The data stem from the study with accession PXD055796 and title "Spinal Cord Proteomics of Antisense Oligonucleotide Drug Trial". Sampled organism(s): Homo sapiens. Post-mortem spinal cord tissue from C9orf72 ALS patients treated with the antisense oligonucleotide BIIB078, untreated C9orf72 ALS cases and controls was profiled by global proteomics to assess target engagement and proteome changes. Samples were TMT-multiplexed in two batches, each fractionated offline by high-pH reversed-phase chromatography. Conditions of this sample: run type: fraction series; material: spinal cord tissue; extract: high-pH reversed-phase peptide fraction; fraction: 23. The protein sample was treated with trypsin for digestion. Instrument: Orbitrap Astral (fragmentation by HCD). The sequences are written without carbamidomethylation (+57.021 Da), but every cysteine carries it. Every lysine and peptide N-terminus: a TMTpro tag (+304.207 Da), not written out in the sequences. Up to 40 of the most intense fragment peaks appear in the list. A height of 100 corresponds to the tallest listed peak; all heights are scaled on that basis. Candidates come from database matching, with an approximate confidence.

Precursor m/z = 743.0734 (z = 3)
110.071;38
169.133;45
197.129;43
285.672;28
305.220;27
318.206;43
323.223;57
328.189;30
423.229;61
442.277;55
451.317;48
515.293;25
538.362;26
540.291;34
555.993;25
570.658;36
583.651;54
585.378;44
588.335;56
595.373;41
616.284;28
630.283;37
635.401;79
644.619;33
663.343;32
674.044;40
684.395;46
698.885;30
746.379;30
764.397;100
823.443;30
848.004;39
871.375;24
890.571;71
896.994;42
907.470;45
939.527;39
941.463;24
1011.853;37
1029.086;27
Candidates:
#1 TPCTVSCNIPVVSGK [strong, 90%]
PTMs: only the fixed ones; Theoretical neutral mass: 2226.1998 Da; Precursor mass error: -0.6 ppm; Bonds covered: 5 of 14; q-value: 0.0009; Neutral mass: 2226.198 Da; Residues the ladder does not order: T1-C3, V5-I9, P10-V12, S13-G14
Annotated peaks:
y(1)+: 451.317
y(3)+: 595.373
y(6)+: 890.571
b(3)+: 663.343
b(4)+: 764.397
b(4)-H2O+: 746.379